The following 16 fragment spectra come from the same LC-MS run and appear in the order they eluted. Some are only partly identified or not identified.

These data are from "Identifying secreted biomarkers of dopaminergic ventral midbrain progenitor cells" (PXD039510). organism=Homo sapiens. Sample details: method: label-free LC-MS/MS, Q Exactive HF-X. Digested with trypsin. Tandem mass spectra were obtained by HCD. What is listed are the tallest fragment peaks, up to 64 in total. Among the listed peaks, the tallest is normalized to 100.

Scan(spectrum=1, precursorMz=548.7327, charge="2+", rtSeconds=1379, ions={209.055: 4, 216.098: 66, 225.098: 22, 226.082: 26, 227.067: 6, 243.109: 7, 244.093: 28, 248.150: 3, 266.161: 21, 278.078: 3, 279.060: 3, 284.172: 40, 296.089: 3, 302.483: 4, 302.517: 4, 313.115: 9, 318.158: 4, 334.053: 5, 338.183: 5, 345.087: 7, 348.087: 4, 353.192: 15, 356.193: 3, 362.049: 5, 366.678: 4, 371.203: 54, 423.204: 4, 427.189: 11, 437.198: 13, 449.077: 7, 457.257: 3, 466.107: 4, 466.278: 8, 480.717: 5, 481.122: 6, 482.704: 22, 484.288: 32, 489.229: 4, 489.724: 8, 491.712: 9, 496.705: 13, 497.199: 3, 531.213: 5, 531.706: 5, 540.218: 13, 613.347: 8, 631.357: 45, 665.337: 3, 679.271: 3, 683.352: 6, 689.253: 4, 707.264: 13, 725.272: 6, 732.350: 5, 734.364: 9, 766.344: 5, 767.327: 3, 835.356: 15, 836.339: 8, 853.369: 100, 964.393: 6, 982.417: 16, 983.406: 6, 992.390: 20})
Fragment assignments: y2+ 284.172 | y3+ 371.203 | y4+ 484.288 | y5+ 631.357 | y6+ 853.369 | y6++ 427.189 | y7+ 982.417 | y7++ 491.712 | b2+ 244.093 | b3+ 466.107 | y2-H2O+ 266.161 | y3-H2O+ 353.192 | y4-H2O+ 466.278 | y5-H2O+ 613.347 | y6-H2O+ 835.356 | y6-NH3+ 836.339 | y7-H2O+ 964.393 | y7-H2O++ 482.704 | b2-H2O+ 226.082 | b2-NH3+ 227.067 | b3-NH3+ 449.077 | a2+ 216.098 | prec-NH3++ 540.218 | int(SH) 225.098 | int(LSH) 338.183
What it could be: {"NEC[Cysteinyl]FLSHK": "very likely, 90%"}
Mass error: +2.8 ppm
Backbone bonds with an ion: 6 of 7

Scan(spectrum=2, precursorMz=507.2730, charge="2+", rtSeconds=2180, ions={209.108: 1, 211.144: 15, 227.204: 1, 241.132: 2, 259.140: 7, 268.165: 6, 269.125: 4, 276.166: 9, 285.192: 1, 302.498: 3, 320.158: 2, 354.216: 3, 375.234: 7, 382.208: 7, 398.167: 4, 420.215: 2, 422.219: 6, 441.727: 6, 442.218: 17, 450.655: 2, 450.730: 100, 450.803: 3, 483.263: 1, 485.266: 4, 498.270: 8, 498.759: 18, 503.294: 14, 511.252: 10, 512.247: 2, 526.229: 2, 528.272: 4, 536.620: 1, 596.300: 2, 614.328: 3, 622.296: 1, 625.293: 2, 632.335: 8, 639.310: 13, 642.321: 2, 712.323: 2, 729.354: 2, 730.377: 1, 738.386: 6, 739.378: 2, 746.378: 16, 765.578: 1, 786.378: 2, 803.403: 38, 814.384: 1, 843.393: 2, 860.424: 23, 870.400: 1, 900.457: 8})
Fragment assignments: no ion series assigned
What it could be: unidentified

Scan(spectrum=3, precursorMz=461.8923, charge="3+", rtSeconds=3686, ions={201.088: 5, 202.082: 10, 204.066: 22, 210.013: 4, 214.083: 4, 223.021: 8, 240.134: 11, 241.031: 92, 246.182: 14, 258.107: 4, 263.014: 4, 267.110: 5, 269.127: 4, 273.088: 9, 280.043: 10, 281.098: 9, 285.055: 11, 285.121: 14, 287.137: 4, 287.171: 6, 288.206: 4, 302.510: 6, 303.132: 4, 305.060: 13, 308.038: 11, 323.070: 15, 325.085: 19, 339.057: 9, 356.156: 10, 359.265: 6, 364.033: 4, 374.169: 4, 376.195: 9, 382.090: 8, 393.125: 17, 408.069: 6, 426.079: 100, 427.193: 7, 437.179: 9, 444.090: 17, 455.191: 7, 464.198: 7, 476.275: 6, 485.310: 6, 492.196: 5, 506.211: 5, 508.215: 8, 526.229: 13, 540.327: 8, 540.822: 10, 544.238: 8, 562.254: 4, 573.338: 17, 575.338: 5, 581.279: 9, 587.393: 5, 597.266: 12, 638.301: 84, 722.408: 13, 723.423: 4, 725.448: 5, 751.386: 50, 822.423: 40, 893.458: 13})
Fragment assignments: y2+ 246.182 | y3+ 359.265 | y4+ 581.279 | y5+ 638.301 | y6+ 751.386 | y6++ 376.195 | y7+ 822.423 | y8+ 893.458 | b7+ 562.254 | b3-H2O+ 258.107 | b7-H2O+ 544.238 | int(SGG) 202.082 | int(GGTA) 287.137 | int(TSGG) 303.132 | int(LGC[Cysteinyl]) 393.125 | int(GC[Cysteinyl]LV) 492.196 | int(LGC[Cysteinyl]L) 506.211
What it could be: {"STSGGTAALGC[Cysteinyl]LVK": "very likely, 90%"}
Mass error: +1.2 ppm
Backbone bonds with an ion: 7 of 13

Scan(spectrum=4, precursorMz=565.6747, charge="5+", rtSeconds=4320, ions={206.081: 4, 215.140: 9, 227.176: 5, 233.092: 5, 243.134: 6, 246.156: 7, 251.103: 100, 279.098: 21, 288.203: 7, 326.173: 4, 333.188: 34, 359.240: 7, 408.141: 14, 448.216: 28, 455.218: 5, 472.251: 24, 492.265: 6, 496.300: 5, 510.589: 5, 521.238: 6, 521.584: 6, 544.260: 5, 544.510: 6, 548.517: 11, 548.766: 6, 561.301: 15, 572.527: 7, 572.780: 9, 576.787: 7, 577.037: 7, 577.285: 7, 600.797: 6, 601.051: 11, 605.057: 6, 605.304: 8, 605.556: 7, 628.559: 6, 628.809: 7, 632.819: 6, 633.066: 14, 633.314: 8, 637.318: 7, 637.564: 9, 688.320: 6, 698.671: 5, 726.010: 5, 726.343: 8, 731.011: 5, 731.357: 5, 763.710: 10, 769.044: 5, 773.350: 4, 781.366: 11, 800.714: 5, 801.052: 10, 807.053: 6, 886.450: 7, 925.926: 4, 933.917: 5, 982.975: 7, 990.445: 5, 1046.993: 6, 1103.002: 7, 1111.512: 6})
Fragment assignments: no ion series assigned
What it could be: unassigned

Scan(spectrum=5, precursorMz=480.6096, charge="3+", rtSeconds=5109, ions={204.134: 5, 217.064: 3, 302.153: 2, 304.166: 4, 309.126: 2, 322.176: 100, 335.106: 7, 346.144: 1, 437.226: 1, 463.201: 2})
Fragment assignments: no ion series assigned
What it could be: no peptide assigned

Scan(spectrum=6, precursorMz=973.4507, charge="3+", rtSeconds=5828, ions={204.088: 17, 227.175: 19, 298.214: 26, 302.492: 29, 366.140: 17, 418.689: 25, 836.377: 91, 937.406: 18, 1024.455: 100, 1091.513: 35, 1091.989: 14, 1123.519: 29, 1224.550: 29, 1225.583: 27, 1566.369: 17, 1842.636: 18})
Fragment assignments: y7+ 836.377 | y7++ 418.689 | y8+ 937.406 | y9+ 1024.455 | y10+ 1123.519 | y11+ 1224.550 | b2+ 227.175 | b3+ 298.214
What it could be: {"LLAYNNIDDGYQADQTVSTPGC[Cysteinyl]VSVR": "long shot, 35%"}

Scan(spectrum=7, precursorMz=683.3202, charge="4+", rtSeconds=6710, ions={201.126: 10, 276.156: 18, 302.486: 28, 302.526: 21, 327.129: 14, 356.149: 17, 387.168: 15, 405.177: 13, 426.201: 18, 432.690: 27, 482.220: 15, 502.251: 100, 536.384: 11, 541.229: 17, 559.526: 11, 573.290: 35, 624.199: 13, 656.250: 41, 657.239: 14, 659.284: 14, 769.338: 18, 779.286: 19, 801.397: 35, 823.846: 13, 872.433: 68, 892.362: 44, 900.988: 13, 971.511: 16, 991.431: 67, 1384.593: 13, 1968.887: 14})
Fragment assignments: y2+ 276.156 | y4+ 502.251 | y5+ 573.290 | y7+ 801.397 | y8+ 872.433 | y9+ 971.511 | b6+ 779.286 | b7+ 892.362 | b8+ 991.431 | b11++ 659.284 | b14++ 823.846 | b4-NH3+ 426.201 | int(PDN) 327.129 | int(PEE) 356.149 | int(PDNVD) 541.229 | int(PDNVDD) 656.250
What it could be: {"KGEQC[Cysteinyl]NIVPDNVDDIVADLAPEEK": "long shot, 35%"}

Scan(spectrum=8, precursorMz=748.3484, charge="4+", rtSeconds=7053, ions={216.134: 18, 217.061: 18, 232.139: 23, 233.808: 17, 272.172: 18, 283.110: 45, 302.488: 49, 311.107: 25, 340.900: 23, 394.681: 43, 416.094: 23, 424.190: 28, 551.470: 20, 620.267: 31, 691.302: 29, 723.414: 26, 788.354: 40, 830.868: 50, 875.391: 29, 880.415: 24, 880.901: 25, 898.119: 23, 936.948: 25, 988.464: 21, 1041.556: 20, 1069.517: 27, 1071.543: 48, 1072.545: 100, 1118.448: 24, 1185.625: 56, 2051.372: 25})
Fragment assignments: y2+ 232.139 | y6+ 620.267 | y7+ 691.302 | y8+ 788.354 | y8++ 394.681 | y9+ 875.391 | b11+ 1071.543 | b15++ 830.868 | b16++ 880.415 | b17++ 936.948
What it could be: {"FSSHVGGTLGQFYQEVLWGSPAASDDGR, carrying a sodium ion in place of a proton (+21.982 Da) at an undetermined site": "toss-up, 40%"}

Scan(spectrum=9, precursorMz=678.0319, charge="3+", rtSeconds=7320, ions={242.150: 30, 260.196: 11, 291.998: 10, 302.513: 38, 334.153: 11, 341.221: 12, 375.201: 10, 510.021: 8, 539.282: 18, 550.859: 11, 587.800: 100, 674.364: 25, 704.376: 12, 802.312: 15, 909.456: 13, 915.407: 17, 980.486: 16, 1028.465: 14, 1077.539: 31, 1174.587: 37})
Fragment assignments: y2+ 260.196 | y8+ 909.456 | y9+ 980.486 | y10+ 1077.539 | y11+ 1174.587 | y11++ 587.800 | b2+ 242.150 | b3+ 341.221 | b5+ 674.364 | int(FW) 334.153 | int(QVF) 375.201
What it could be: {"IQVFWIAPPAGTGC[Cysteinyl]VILK": "long shot, 35%"}

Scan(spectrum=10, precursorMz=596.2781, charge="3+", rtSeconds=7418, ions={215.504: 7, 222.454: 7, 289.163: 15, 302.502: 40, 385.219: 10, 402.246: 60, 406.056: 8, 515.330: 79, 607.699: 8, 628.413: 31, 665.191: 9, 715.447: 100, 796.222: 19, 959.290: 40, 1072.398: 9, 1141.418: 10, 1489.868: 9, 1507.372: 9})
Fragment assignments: y2+ 289.163 | y3+ 402.246 | y4+ 515.330 | y5+ 628.413 | y6+ 715.447 | b6+ 796.222 | b7+ 959.290 | b8+ 1072.398 | y3-NH3+ 385.219 | b9-H2O+ 1141.418 | int(PC[Cysteinyl]TED) 665.191
What it could be: {"MPC[Cysteinyl]TEDYLSLILNR": "likely, 80%"}

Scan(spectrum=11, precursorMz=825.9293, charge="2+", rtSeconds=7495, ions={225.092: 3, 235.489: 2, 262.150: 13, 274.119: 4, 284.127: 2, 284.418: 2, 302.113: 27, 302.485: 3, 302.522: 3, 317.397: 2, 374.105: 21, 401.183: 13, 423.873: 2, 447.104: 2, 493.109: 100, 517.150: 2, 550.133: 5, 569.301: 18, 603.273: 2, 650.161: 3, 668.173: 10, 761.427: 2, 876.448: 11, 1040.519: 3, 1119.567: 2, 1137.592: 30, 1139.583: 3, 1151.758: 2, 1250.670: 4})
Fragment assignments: y2+ 262.150 | y5+ 603.273 | y10+ 1137.592 | y10++ 569.301 | y11+ 1250.670 | b2+ 302.113 | b3+ 401.183 | y10-H2O+ 1119.567 | a2+ 274.119
What it could be: {"DWVIPPINLPEN[Deamidated]SR": "very likely, 90%"}
Mass error: +1.7 ppm
Backbone bonds with an ion: 5 of 13

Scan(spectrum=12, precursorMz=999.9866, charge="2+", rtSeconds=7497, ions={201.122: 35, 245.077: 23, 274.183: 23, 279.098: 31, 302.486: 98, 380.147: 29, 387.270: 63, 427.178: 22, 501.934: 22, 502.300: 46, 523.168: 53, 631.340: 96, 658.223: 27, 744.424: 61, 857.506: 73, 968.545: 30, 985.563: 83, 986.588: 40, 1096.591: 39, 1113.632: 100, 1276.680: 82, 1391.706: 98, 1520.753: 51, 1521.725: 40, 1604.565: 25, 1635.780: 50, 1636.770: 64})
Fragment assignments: y2+ 274.183 | y3+ 387.270 | y4+ 502.300 | y5+ 631.340 | y6+ 744.424 | y7+ 857.506 | y8+ 985.563 | y9+ 1113.632 | y10+ 1276.680 | y11+ 1391.706 | y12+ 1520.753 | y13+ 1635.780 | b2+ 201.122 | y8-NH3+ 968.545 | y9-NH3+ 1096.591 | int(DE) 245.077 | int(YD) 279.098 | int(TYD) 380.147 | int(YDED) 523.168 | y13+ 13C 1636.770
What it could be: {"VTYDEDYQQLIEDIVR": "near certain, 99%"}
Mass error: +0.2 ppm
Backbone bonds with an ion: 13 of 15
Termini: one end was not made by the enzyme

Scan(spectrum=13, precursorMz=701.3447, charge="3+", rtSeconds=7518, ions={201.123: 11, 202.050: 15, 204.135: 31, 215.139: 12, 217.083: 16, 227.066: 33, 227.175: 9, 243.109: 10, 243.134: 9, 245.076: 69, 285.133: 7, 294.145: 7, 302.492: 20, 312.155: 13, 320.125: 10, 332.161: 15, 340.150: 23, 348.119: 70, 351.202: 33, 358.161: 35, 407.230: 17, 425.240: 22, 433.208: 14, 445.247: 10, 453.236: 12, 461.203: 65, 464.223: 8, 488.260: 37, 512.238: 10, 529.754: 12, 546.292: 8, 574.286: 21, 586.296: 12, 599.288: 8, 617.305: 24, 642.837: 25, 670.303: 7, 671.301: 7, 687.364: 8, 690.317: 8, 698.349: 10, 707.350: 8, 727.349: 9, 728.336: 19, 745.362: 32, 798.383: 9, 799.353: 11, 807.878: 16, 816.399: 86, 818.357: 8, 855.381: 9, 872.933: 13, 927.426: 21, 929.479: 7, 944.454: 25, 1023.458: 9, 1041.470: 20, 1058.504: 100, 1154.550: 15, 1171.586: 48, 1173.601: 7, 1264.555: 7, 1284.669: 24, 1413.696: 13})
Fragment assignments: y2+ 204.135 | y3+ 351.202 | y4+ 488.260 | y5+ 617.305 | y6+ 745.362 | y7+ 816.399 | y8+ 944.454 | y9+ 1058.504 | y9++ 529.754 | y10+ 1171.586 | y10++ 586.296 | y11+ 1284.669 | y11++ 642.837 | y14++ 872.933 | y15++ 929.479 | b2+ 245.076 | b3+ 358.161 | b6+ 818.357 | y5-H2O+ 599.288 | y6-H2O+ 727.349 | y6-NH3+ 728.336 | y7-H2O+ 798.383 | y8-NH3+ 927.426 | y8-NH3++ 464.223 | y9-NH3+ 1041.470 | y10-NH3+ 1154.550 | y12-H2O++ 698.349 | y13-NH3++ 807.878 | b2-H2O+ 227.066 | b3-H2O+ 340.150 | b4-H2O+ 453.236 | b5-H2O+ 671.301 | a2+ 217.083 | int(EL-CO) 215.139 | int(LI) 227.175 | int(NQ) 243.109 | int(EL) 243.134 | int(HF) 285.133 | int(W[Dioxidation]E-CO) 320.125 | int(IW[Dioxidation]) 332.161 | int(W[Dioxidation]E) 348.119 | int(LIW[Dioxidation]) 445.247 | int(IW[Dioxidation]E) 461.203 | int(LIW[Dioxidation]E) 574.286
What it could be: {"EDLIW[Dioxidation]ELLNQAQEHFGK": "very likely, 90%"}
Mass error: +0.3 ppm
Backbone bonds with an ion: 12 of 16

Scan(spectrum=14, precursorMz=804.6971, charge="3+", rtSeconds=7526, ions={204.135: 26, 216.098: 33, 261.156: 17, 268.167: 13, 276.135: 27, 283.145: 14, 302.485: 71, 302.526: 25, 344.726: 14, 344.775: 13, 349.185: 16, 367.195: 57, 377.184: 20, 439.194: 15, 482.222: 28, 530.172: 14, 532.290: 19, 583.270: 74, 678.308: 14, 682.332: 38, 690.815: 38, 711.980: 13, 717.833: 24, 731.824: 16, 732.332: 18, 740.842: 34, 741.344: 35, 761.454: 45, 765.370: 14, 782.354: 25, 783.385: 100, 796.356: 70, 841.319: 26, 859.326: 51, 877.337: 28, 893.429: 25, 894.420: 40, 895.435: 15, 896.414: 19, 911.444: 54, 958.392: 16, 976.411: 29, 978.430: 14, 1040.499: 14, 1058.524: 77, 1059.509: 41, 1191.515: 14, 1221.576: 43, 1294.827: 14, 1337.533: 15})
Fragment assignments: y2+ 204.135 | y3+ 367.195 | y4+ 482.222 | y5+ 583.270 | y6+ 682.332 | y7+ 783.385 | y8+ 911.444 | y9+ 1058.524 | y10+ 1221.576 | b7+ 877.337 | b8+ 976.411 | b10+ 1191.515 | y3-H2O+ 349.185 | y7-H2O+ 765.370 | y8-H2O+ 893.429 | y8-NH3+ 894.420 | y9-H2O+ 1040.499 | b4-H2O+ 530.172 | b7-H2O+ 859.326 | b8-H2O+ 958.392 | b11-NH3+ 1337.533 | int(SQ) 216.098 | int(FQ) 276.135 | int(QYF) 439.194
What it could be: {"EPC[Cysteinyl]VESLVSQYFQTVTDYGK": "very likely, 85%"}
Mass error: +1.4 ppm
Backbone bonds with an ion: 11 of 19

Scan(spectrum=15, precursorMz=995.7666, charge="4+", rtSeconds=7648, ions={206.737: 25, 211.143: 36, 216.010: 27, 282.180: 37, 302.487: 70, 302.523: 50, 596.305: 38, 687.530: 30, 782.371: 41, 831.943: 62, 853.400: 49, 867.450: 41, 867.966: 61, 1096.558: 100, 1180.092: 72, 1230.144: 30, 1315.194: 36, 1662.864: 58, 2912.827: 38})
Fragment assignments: y10+ 1096.558 | y15+ 1662.864 | y15++ 831.943 | y16++ 867.450 | y21++ 1180.092 | b2+ 211.143 | b3+ 282.180 | b6+ 596.305 | b8+ 782.371 | b9+ 853.400
What it could be: {"[Delta:H(2)C(2)]-AIAANEADAVTLDAGLVYDAYLAPNNLKPVVAEFYGSK": "toss-up, 40%"}

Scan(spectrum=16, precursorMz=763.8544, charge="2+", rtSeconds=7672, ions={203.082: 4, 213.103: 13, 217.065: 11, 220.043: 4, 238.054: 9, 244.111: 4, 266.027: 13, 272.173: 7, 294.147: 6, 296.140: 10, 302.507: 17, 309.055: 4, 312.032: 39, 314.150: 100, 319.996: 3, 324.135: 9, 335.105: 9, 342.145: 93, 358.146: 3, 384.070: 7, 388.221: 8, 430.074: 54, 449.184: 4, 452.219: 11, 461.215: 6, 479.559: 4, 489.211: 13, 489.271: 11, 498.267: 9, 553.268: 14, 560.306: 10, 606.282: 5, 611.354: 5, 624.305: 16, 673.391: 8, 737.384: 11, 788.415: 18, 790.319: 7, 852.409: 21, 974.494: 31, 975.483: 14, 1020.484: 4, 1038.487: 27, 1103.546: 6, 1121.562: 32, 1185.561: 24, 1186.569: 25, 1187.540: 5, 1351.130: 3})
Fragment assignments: y2+ 294.147 | y4+ 452.219 | y5+ 553.268 | y6+ 624.305 | y7+ 737.384 | y8+ 852.409 | y9+ 1038.487 | y10+ 1185.561 | b2+ 342.145 | b3+ 489.211 | b5+ 790.319 | y4-CH4SO+ 388.221 | y6-CH4SO+ 560.306 | y6-H2O+ 606.282 | y7-CH4SO+ 673.391 | y8-CH4SO+ 788.415 | y9-CH4SO+ 974.494 | y9-H2O+ 1020.484 | y10-CH4SO+ 1121.562 | b2-H2O+ 324.135 | a2+ 314.150 | a3+ 461.215 | int(FWD) 449.184 | y10+ 13C 1186.569
What it could be: {"[Delta:H(2)C(2)]-EWFWDLATGTM[Oxidation]K": "very likely, 90%"}
Mass error: +2.0 ppm
Backbone bonds with an ion: 8 of 11